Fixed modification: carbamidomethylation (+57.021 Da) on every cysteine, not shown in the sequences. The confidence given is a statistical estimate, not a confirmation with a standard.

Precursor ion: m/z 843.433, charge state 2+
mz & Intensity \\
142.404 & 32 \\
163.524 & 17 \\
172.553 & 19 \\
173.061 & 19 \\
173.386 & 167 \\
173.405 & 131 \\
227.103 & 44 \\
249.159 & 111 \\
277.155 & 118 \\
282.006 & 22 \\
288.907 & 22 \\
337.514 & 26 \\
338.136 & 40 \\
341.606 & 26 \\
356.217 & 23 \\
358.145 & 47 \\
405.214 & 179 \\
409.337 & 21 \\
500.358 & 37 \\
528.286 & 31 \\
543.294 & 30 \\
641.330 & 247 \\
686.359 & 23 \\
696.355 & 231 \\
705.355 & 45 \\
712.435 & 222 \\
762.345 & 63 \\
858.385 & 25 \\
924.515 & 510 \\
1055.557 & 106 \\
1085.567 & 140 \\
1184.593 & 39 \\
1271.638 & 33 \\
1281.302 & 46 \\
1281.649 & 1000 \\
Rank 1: LYQPEMPDPDLVIR 0.99
PTMs: none
Molecular formula: C76H120N18O23S
Theoretical neutral mass: 1684.8494 Da
Cleavages seen: 7 of 13
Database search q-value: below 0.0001
Protein: Isoprenyl transferase (FEAC_22620, A0A0D8FRS3)
Taxon: Ferrimicrobium acidiphilum
Observed mass: 1684.851 Da
Cleavage: one end was not made by the enzyme
Order taken from the database: L1-Y2, P7-D8, P9-D10, L11-R14
Assignments:
  227.103 int PE
  249.159 a2+
  277.155 b2+
  358.145 int PEM
  405.214 b3+
  500.358 y4+
  528.286 y9++
  641.330 y11++
  696.355 y12-H2O++
  705.355 y12++
  712.435 y6+
  762.345 b6+
  924.515 y8+
  1055.557 y9+
  1184.593 y10+
  1281.649 y11+

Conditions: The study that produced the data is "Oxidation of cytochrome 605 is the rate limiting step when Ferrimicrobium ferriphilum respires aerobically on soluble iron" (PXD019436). The sample was prepared from Ferrimicrobium acidiphilum DSM 19497. Protease for the digest: trypsin. The peptide ions were fragmented by HCD; the mass spectrometer was Orbitrap Fusion.